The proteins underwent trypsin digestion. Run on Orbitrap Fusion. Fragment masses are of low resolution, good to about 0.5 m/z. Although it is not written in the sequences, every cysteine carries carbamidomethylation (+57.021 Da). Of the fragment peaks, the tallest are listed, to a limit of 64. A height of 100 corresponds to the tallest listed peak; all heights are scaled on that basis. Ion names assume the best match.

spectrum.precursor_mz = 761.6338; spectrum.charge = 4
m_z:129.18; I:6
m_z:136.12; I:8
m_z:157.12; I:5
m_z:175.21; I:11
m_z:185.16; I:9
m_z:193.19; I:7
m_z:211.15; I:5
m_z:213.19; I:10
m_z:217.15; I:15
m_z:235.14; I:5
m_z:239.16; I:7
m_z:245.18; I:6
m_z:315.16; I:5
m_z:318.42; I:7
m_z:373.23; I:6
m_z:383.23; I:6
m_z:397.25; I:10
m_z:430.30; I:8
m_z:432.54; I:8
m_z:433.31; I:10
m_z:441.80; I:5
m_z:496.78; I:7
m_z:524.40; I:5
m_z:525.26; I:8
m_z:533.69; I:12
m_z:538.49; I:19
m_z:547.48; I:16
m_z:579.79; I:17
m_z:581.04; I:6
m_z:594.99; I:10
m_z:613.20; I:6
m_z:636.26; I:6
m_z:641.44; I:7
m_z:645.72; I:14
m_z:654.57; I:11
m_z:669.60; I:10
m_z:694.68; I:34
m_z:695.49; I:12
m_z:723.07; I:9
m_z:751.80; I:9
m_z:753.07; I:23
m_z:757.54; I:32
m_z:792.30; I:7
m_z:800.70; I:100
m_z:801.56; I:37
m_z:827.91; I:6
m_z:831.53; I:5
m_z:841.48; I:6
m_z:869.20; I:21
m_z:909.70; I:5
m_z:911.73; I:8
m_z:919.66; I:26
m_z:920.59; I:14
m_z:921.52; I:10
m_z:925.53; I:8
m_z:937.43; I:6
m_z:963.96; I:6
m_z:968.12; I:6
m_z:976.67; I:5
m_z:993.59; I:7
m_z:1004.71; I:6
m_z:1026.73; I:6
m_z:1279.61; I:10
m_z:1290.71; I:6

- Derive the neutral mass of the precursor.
  3042.506 Da, found by subtracting 1.00728 from the m/z and multiplying the difference by 4.

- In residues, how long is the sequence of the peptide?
  Number of residues: 27.

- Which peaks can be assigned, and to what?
  175.21 is y1 +R | 641.44 is y4 +FYR | 841.48 is y6 +AE | 694.68 is y11^2 | 751.80 is y12^2 +D | 800.70 is y13^2 +P | 869.20 is y14^2 +H | 579.79 is y14^3 | 919.66 is y15^2 +T | 1026.73 is y17^2 +TI | 397.25 is b7^2 | 432.54 is b8^2 +A | 496.78 is b10^2 +AG | 654.57 is b13^2 +TIT | 723.07 is b14^2 +H | 157.12 is y1-H2O | 1290.71 is b13-NH3 | 757.54 is p-H2O^4 | 136.12 is immonium Y

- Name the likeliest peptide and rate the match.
  AALDRHEAAGTITHPDYLQAAAEFYRR
Assignment confidence: 0.99

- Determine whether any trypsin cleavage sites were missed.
  The missed-cleavage count is 2, with no cut after R5 and R26.

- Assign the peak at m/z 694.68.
  It is y11^2 at m/z 694.68: the last 11 residues (YLQAAAEFYRR), charge 2+.